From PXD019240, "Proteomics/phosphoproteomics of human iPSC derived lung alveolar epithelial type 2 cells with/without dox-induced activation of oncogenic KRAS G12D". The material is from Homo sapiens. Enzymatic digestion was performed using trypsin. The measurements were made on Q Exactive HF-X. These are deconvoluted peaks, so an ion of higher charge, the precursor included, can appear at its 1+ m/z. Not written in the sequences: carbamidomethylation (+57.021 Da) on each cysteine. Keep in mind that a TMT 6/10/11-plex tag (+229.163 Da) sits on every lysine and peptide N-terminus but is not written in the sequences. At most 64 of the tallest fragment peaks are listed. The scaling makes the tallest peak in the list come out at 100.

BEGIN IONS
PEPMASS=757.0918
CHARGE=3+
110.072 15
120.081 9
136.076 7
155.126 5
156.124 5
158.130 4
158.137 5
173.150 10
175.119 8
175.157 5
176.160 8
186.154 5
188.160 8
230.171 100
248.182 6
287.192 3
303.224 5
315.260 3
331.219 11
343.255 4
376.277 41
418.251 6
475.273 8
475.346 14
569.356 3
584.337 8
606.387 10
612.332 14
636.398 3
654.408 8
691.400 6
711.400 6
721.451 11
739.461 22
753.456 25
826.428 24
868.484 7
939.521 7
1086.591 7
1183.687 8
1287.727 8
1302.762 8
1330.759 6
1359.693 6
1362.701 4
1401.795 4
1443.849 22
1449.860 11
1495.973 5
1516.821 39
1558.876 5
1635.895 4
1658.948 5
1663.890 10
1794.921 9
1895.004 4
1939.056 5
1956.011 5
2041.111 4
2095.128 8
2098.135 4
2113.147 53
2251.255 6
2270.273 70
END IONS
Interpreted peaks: 230.171 cleaved tag, 376.277 y1, 1516.821 b10, 753.456 y4, 826.428 b6, 1443.849 y8, 110.072 imm H, 612.332 b4, 475.346 y2, 331.219 b1, 1663.890 b11, 606.387 y3, 120.081 imm F, 1794.921 b12, 584.337 a4, 475.273 b3, 1302.762 a8, 1183.687 b7, 868.484 y5, 939.521 y6, 1086.591 y7, 1330.759 b8, 691.400 int. DKFA, 711.400 b5, 418.251 b2, 303.224 a1, 1939.056 y13, 1558.876 y9, 1401.795 b9, 1635.895 a11
Shortlist:
* TSGHVDKFADFMVK (confident)
Molecular formula: C95[13C]12H168N21[15N]3O27S | Calculated mass: 2268.2545 Da | Intensity explained: 58% | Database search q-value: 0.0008 | Protein: Glycine--tRNA ligase (GARS1, P41250) | Protein's organism: Homo sapiens | Precursor neutral mass: 2268.254 Da | Order not fixed by the main ion series: none